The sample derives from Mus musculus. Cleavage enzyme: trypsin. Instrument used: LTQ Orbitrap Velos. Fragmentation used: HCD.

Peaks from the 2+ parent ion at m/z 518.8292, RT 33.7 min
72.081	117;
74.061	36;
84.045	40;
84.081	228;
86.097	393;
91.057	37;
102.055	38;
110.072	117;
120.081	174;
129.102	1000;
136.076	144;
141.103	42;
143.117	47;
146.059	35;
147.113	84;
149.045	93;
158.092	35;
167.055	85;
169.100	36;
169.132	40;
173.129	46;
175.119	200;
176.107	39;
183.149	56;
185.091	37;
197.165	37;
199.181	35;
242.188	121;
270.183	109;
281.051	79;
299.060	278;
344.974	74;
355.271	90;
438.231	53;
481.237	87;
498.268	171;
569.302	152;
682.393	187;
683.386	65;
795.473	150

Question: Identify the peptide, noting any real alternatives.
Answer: IKIIAPPER, almost certain

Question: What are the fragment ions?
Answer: 84.045 -> immonium E-H2O, 84.081 -> immonium K-NH3, 86.097 -> immonium L/I, 102.055 -> immonium E, 158.092 -> y1-NH3, 175.119 -> y1, 242.188 -> b2, 355.271 -> b3, 481.237 -> y4-NH3, 498.268 -> y4, 569.302 -> y5, 682.393 -> y6, 795.473 -> y7

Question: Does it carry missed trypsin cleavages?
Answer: The sequence shows 1: after K2.